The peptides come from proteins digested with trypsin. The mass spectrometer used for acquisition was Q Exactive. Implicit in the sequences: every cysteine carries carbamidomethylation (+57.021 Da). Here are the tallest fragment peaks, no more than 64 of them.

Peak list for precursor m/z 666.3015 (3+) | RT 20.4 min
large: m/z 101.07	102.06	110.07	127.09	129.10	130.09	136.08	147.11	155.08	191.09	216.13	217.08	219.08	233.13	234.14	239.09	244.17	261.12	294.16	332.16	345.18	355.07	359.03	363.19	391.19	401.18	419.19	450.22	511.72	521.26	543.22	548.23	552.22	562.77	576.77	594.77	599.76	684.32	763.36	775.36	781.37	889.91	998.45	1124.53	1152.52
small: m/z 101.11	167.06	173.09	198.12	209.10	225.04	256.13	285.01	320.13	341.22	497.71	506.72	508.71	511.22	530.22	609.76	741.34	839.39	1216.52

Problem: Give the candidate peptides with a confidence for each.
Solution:
1. M[Oxidation]ATQHRDCSLPYASESK (confident)

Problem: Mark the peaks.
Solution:
147.11: y(1)
234.14: y(2)
363.19: y(3)
450.22: y(4)
521.26: y(5)
684.32: y(6)
781.37: y(7)
391.19: y(7) 2+
775.36: y(13) 2+
839.39: y(14) 2+
889.91: y(15) 2+
219.08: b(2)
320.13: b(3)
741.34: b(6)
508.71: b(8) 2+
552.22: b(9) 2+
1216.52: b(10)
129.10: y(1)-H2O
130.09: y(1)-NH3
216.13: y(2)-H2O
345.18: y(3)-H2O
173.09: y(3)-H2O 2+
763.36: y(7)-H2O
155.08: b(2)-CH4SO
256.13: b(3)-CH4SO
543.22: b(9)-H2O 2+
1152.52: b(10)-CH4SO
599.76: b(10)-H2O 2+
191.09: a(2)
217.08: int SE
233.13: int PY-CO
261.12: int PY
332.16: int PYA
419.19: int PYAS
548.23: int PYASE
101.07: immonium Q
101.11: immonium K
102.06: immonium E
110.07: immonium H
136.08: immonium Y